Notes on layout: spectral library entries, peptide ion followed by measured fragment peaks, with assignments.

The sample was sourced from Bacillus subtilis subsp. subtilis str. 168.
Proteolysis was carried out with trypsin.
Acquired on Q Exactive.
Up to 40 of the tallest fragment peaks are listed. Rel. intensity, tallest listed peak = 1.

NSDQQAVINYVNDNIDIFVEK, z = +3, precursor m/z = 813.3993
1398.8108 (Intensität 0.07);
1383.6606 (Intensität 0.07);
1311.7863 (Intensität 0.14);
1306.6425 (Intensität 0.09);
1206.5975 (Intensität 0.34) y10;
1189.5691 (Intensität 0.08) y10-NH3;
1133.5033 (Intensität 0.08);
1092.5612 (Intensität 0.08) y9;
977.5184 (Intensität 0.09) y8;
970.4607 (Intensität 0.12) b9;
894.4427 (Intensität 0.13);
750.4089 (Intensität 0.17) y6;
743.3292 (Intensität 0.27) b7;
726.3083 (Intensität 0.09) b7-NH3;
644.2623 (Intensität 0.17) b6;
635.3759 (Intensität 0.13) y5;
627.2347 (Intensität 0.07) b6-NH3;
573.2259 (Intensität 0.09) b5;
522.2929 (Intensität 0.31) y4;
377.1807 (Intensität 0.07) internal NYV;
375.2242 (Intensität 0.09) y3;
315.1659 (Intensität 0.07);
278.1137 (Intensität 0.08) internal NY;
276.1552 (Intensität 0.17) y2;
258.1445 (Intensität 0.11) y2-H2O;
256.1302 (Intensität 0.07);
250.1180 (Intensität 0.15) internal NY-CO;
246.0902 (Intensität 0.08);
235.1442 (Intensität 0.07);
229.1167 (Intensität 0.08) internal ID;
228.1348 (Intensität 0.56) internal IN;
202.0820 (Intensität 0.16) b2;
200.1397 (Intensität 0.25) internal IN-CO;
185.1646 (Intensität 0.09);
174.0867 (Intensität 0.08) a2;
169.0974 (Intensität 0.09);
147.1126 (Intensität 0.16) y1;
136.0759 (Intensität 1.00) immonium Y;
129.1019 (Intensität 0.07) y1-H2O;
120.0808 (Intensität 0.14) immonium F
Posterior probability: 0.99